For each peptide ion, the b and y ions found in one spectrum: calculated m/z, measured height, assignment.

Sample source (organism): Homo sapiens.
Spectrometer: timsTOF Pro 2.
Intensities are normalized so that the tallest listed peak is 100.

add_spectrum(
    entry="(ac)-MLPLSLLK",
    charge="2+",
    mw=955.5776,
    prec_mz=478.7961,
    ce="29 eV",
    peaks=[(260.197, 25, "y2"), (373.281, 96, "y3"), (460.313, 61, "y4"), (573.397, 81, "y5"), (670.450, 100, "y6"), (783.534, 57, "y7")]
)

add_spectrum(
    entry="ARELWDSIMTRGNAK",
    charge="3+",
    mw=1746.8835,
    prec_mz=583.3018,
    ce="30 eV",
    peaks=[(389.214, 5, "y4"), (429.709, 58, "b7++"), (470.272, 58, "b4"), (489.263, 51, "y9++"), (546.777, 50, "y10++"), (602.295, 36, "b10++"), (639.817, 50, "y11++"), (646.363, 66, "y6"), (656.352, 72, "b5"), (680.346, 31, "b11++"), (760.880, 76, "y13++"), (765.878, 42, "b13++"), (771.378, 58, "b6"), (777.404, 37, "y7"), (858.410, 100, "b7"), (890.488, 9, "y8"), (971.495, 10, "b8"), (977.520, 50, "y9"), (1092.547, 36, "y10"), (1203.583, 35, "b10")]
)

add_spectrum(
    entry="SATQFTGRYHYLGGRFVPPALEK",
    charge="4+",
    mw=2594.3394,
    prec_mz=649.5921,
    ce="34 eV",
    peaks=[(276.155, 38, "y2"), (377.229, 26, "y7++"), (389.239, 30, "y3"), (535.251, 62, "b5"), (557.329, 39, "y5"), (575.275, 100, "b10++"), (585.835, 50, "y11++"), (642.377, 100, "y12++"), (654.382, 55, "y6"), (723.909, 33, "y13++"), (770.371, 19, "b14++"), (792.438, 44, "y14++"), (849.421, 30, "b8"), (873.970, 43, "y15++"), (921.955, 32, "b16++"), (952.021, 23, "y16++"), (971.490, 47, "b17++"), (1012.485, 38, "b9"), (1031.055, 45, "y18++"), (1104.061, 34, "b20++"), (1104.589, 46, "y19++"), (1149.544, 20, "b10"), (1283.747, 17, "y12")]
)

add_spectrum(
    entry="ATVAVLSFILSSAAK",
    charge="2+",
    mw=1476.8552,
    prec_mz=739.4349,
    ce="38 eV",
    peaks=[(272.160, 29, "b3"), (343.198, 56, "b4"), (376.219, 24, "y4"), (442.266, 87, "b5"), (463.251, 30, "y5"), (555.350, 26, "b6"), (576.335, 15, "y6"), (642.382, 21, "b7"), (689.419, 34, "y7"), (836.488, 32, "y8"), (902.535, 28, "b9"), (923.520, 100, "y9"), (1036.604, 52, "y10"), (1135.672, 25, "y11"), (1206.709, 20, "y12"), (1305.778, 22, "y13")]
)

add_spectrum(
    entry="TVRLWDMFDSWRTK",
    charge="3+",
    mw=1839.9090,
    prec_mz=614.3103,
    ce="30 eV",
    peaks=[(248.160, 44, "y2"), (339.190, 44, "y5++"), (386.211, 46, "b6++"), (396.704, 43, "y6++"), (404.262, 50, "y3"), (451.731, 41, "b7++"), (470.238, 60, "y7++"), (525.266, 29, "b8++"), (535.758, 35, "y8++"), (582.779, 60, "b9++"), (590.341, 44, "y4"), (626.295, 4, "b10++"), (656.388, 44, "b5"), (677.373, 100, "y5"), (771.415, 59, "b6"), (792.400, 65, "y6"), (797.385, 32, "b12++"), (820.904, 21, "y12++"), (902.455, 54, "b7"), (939.468, 51, "y7"), (1049.524, 36, "b8"), (1070.509, 45, "y8")]
)

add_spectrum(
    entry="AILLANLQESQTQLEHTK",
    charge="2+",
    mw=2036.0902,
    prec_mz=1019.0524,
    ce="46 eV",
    peaks=[(298.213, 75, "b3"), (411.297, 59, "b4"), (482.334, 55, "b5"), (514.262, 56, "y4"), (596.377, 84, "b6"), (627.346, 38, "y5"), (709.461, 35, "b7"), (837.519, 67, "b8"), (856.452, 100, "y7"), (984.511, 53, "y8"), (1053.594, 60, "b10"), (1071.543, 66, "y9"), (1200.585, 39, "y10"), (1282.700, 50, "b12"), (1410.759, 54, "b13"), (1555.771, 27, "y13"), (1626.808, 45, "y14")]
)

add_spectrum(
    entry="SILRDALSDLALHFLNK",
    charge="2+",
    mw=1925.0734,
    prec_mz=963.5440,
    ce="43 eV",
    peaks=[(201.123, 100, "b2"), (261.156, 88, "y2"), (521.308, 43, "y4"), (585.336, 56, "b5"), (658.367, 78, "y5"), (769.457, 54, "b7"), (771.451, 31, "y6"), (842.488, 78, "y7"), (955.572, 54, "y8"), (971.516, 90, "b9"), (1084.600, 63, "b10"), (1155.637, 49, "b11"), (1157.631, 22, "y10"), (1268.721, 9, "b12"), (1270.715, 9, "y11"), (1341.753, 39, "y12"), (1405.780, 20, "b13"), (1665.932, 30, "b15")]
)

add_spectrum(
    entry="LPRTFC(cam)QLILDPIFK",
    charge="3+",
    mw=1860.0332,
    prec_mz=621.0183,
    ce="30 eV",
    peaks=[(452.229, 81, "b7++"), (504.318, 98, "y4"), (508.771, 100, "b8++"), (565.313, 56, "b9++"), (615.361, 54, "b5"), (619.345, 77, "y5"), (732.429, 71, "y6"), (845.513, 61, "y7"), (903.451, 53, "b7"), (958.597, 37, "y8"), (1016.535, 41, "b8"), (1129.619, 77, "b9")]
)

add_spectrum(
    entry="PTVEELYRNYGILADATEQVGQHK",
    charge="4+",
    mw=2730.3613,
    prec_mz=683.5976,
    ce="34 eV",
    peaks=[(284.172, 75, "y2"), (298.176, 53, "b3"), (348.693, 19, "y6++"), (413.214, 83, "y7++"), (427.219, 64, "b4"), (463.738, 42, "y8++"), (469.252, 81, "y4"), (499.257, 83, "y9++"), (551.780, 24, "b9++"), (556.261, 34, "b5"), (556.770, 71, "y10++"), (568.320, 49, "y5"), (592.289, 7, "y11++"), (633.312, 43, "b10++"), (648.831, 48, "y12++"), (661.822, 61, "b11++"), (669.345, 73, "b6"), (696.379, 60, "y6"), (718.364, 51, "b12++"), (733.884, 26, "y14++"), (774.906, 48, "b13++"), (810.425, 57, "b14++"), (825.421, 62, "y7"), (867.938, 100, "b15++"), (872.437, 55, "y16++"), (903.457, 75, "b16++"), (926.469, 59, "y8"), (988.510, 63, "b8"), (997.506, 48, "y9"), (1082.531, 55, "b19++"), (1088.561, 47, "y19++"), (1112.533, 38, "y10"), (1132.066, 45, "b20++"), (1153.082, 67, "y20++"), (1160.576, 25, "b21++"), (1183.570, 43, "y11"), (1296.654, 29, "y12"), (1322.638, 89, "b11"), (1435.722, 5, "b12")]
)

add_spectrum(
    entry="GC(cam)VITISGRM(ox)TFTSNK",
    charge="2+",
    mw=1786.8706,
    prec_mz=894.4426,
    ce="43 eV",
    peaks=[(317.128, 95, "b3"), (430.212, 72, "b4"), (449.235, 100, "y4"), (1057.510, 19, "y9"), (1192.581, 33, "b11"), (1257.626, 64, "y11"), (1358.673, 50, "y12"), (1440.697, 32, "b13")]
)